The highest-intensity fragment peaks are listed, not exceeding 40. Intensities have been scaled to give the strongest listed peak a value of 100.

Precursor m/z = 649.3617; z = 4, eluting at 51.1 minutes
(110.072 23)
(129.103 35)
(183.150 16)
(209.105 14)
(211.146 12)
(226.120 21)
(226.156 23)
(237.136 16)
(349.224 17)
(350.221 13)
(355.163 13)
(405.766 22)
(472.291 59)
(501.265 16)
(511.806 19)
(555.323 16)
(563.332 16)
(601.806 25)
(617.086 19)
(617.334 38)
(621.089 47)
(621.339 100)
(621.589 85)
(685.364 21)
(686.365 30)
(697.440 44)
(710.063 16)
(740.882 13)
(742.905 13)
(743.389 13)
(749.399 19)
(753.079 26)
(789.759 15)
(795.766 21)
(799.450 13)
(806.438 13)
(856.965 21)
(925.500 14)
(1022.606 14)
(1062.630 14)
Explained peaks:
* 472.291 = y4
* 697.440 = y6 +PK
* 349.224 = y6^2
* 405.766 = y7^2 +L
* 1022.606 = y9 +PD
* 511.806 = y9^2
* 555.323 = y10^2 +S
* 685.364 = y12^2 +ME
* 749.399 = y13^2 +Q
* 621.089 = y21^4
* 211.146 = b2 +LP
* 743.389 = b12^2
* 740.882 = y13-17^2
* 925.500 = y16-17^2
* 183.150 = a2
* 355.163 = internal PQE
* 621.339 = y21^4 isotope
* 621.589 = y21^4 2nd isotope
Peptide matches: {"LPQEFLQKLQMESPDLPKPLSR": "90%"}
Modified residues: none
Elemental formula: C117H192N30O34S
Monoisotopic mass: 2593.3938 Da
Intensity explained: 55%
Bonds covered: 9 of 21
Species: Homo sapiens
Neutral mass: 2593.418 Da
Order not shown by the fragments: Q3-L9, M11-E12, P14-D15, P17-K18, P19-R22

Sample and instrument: Derived from Homo sapiens. Enzyme used for proteolysis: trypsin. Spectra were acquired by HCD fragmentation.